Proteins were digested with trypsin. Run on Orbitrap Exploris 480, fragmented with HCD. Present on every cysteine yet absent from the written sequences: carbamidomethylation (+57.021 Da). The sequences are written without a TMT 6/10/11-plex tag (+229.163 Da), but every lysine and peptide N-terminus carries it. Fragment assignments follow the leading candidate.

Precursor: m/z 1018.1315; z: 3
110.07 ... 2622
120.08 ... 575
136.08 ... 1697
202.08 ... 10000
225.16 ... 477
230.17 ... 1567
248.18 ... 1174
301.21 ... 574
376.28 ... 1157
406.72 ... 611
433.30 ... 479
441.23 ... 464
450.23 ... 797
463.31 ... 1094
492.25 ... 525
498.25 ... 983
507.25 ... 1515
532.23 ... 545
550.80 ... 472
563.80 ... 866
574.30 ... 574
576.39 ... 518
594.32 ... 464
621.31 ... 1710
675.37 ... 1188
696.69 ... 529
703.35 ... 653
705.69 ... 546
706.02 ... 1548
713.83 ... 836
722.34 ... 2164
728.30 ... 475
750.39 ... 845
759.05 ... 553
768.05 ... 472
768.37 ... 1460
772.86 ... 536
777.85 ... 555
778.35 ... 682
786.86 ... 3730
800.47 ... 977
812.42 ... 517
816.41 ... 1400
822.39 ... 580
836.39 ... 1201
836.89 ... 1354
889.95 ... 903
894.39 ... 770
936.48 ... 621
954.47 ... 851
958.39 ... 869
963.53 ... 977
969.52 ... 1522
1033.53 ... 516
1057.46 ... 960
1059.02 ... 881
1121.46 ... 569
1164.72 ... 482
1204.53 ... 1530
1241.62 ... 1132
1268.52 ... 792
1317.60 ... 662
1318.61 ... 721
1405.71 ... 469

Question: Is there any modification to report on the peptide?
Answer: Yes, namely oxidation on M22.

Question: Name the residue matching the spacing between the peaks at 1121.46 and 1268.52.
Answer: It works out to 147.06, which fits phenylalanine (F) (residue mass 147.07).

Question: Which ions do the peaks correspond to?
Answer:
110.07,Imm-H
120.08,Imm-F
136.08,Imm-Y
230.17,tag ion
301.21,b1
406.72,b5^2
441.23,b6-18^2
450.23,b6^2
492.25,y4-64
498.25,b7-18^2
507.25,b7^2
563.80,b8^2
621.31,b9^2
675.37,b4
713.83,b11-17^2
722.34,b11^2
728.30,y6
777.85,b12-18^2
778.35,b12-17^2
786.86,b12^2
812.42,b5
836.39,b13^2
836.89,b13^2 M+1
894.39,y8-64
958.39,y8
1057.46,y9-64
1121.46,y9
1204.53,y10-64
1241.62,b9
1268.52,y10
1317.60,y11-64
1318.61,y11-64 M+1

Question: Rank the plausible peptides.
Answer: APYNHSNIDSDEVLFYTEGDFM[Oxidation]SR
Conf.: secure, 99%

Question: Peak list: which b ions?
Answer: b1, b4, b5, b6, b7, b8, b9, b11, b12 and b13.